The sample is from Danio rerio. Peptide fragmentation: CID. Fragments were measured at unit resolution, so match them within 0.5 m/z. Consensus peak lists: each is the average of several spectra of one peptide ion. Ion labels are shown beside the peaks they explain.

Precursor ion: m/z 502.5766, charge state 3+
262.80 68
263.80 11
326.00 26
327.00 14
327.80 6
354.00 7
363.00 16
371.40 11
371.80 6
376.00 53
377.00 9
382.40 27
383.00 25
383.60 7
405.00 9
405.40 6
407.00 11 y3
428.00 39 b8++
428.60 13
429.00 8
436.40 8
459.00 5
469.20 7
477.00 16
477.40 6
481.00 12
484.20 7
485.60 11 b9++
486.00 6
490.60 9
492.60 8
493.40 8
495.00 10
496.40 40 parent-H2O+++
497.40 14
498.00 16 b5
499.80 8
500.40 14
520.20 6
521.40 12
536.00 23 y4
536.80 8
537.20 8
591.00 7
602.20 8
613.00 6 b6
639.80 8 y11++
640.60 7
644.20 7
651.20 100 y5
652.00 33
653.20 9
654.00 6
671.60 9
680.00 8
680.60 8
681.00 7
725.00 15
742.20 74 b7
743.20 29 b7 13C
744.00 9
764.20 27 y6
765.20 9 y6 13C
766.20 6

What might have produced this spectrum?
* LNVGNDELDEM[Oxidation]LK, probability 99%

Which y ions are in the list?
y3, y4, y5, y6 and y11.

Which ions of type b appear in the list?
b5, b6, b7, b8 and b9.

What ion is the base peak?
The peak at m/z 651.20 is assigned to y5, which represents the last 5 residues (DEMLK), charge 1+.

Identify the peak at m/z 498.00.
The peak at m/z 498.00 is assigned to b5, which represents the first 5 residues (LNVGN), charge 1+.